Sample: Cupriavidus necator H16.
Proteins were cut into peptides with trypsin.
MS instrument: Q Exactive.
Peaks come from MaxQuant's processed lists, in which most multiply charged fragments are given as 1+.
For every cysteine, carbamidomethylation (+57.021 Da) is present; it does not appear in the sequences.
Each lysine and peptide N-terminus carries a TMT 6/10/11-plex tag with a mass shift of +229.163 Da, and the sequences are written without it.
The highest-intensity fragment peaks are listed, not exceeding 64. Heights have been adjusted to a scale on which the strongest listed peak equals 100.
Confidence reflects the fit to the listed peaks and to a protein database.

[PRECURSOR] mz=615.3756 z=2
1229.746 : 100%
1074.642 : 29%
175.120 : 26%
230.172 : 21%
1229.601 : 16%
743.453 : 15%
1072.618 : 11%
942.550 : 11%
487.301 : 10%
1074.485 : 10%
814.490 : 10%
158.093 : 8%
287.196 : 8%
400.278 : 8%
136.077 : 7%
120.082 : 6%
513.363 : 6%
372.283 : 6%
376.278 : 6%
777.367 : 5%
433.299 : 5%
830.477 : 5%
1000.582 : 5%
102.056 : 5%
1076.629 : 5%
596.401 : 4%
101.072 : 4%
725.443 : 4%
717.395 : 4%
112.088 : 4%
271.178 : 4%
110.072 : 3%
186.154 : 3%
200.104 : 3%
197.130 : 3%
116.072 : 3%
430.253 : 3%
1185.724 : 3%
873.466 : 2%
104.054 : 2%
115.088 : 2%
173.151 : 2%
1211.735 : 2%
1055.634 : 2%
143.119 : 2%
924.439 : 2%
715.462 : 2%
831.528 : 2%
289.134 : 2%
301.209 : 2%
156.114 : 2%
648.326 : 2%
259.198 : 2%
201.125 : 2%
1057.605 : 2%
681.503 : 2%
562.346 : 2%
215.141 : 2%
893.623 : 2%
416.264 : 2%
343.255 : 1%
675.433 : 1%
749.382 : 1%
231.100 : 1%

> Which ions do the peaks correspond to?
ion	m/z
p	1229.746
y_1	175.120
whole tag	230.172
b_5	743.453
b_7	942.550
y_4	487.301
b_6	814.490
y_1-NH3	158.093
b_1	287.196
b_2	400.278
b_3	513.363
a_2	372.283
y_7	830.477
immonium E	102.056
b_4-H2O	596.401
immonium Q	101.072
b_5-H2O	725.443
y_6	717.395
immonium R-NH3	112.088
y_2-NH3	271.178
b_8	1055.634
a_5	715.462
a_1	259.198
y_3	416.264

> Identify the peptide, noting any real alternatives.
* GILTEAQIR (0.99)

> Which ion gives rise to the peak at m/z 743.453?
What appears at m/z 743.453 is b_5, namely the first 5 residues (GILTE), charge 1+.

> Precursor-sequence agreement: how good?
m/z calculated: 615.3744. Resulting error: +2.0 ppm.

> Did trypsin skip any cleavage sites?
Missed cleavages: none.